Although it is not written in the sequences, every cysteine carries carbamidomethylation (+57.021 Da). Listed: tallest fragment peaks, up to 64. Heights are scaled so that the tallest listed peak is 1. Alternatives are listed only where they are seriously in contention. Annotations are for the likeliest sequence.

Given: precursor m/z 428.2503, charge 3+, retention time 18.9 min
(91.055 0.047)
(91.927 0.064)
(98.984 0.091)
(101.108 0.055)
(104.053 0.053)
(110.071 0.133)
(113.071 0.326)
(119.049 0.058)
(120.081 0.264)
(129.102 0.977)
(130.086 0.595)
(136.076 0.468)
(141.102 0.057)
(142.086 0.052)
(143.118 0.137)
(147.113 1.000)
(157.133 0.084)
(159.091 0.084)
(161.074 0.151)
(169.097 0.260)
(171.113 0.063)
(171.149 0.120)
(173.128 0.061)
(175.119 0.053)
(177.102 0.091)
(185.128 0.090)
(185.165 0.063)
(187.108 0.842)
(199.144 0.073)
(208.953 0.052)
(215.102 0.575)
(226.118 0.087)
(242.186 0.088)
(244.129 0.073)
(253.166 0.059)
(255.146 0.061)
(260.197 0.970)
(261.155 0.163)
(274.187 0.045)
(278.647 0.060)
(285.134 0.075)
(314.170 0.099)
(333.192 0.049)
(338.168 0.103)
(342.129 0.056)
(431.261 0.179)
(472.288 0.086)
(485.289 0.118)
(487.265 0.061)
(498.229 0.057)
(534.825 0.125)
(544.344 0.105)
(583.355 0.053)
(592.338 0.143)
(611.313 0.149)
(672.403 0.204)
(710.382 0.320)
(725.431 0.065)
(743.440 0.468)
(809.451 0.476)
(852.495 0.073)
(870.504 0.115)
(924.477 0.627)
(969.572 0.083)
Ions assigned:
147.113  y1
260.197  y2
870.504  y7
969.572  y8
485.289  y8²⁺
534.825  y9²⁺
592.338  y10²⁺
215.102  b2
314.170  b3
129.102  y1-H2O
130.086  y1-NH3
242.186  y2-H2O
852.495  y7-H2O
187.108  a2
342.129  internal-PED
498.229  internal-RPED
101.108  Imm-K
Top hit: VDVVIRPEDIK
Match confidence: 0.99
Could also be: none
Mods: none | Precursor mass error: -0.1 ppm | Intensity explained: 48% | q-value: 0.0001 | Species: Acetivibrio thermocellus | Precursor neutral mass: 1281.729 Da | Stretches of unproven order: I5-D9

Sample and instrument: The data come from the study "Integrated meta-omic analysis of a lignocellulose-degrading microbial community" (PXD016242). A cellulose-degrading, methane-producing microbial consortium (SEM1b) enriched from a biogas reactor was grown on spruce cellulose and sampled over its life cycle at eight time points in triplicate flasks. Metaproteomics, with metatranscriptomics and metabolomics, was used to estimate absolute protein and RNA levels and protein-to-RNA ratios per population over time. Sample conditions: organism: SEM1b microbial consortium (Ruminiclostridium thermocellum, Coprothermobacter proteolyticus, Methanothermobacter thermautotrophicus and others); material: cells from culture; medium: spruce cellulose medium; time: 13 h. Proteins were cut into peptides with trypsin. Setup: Q Exactive, HCD.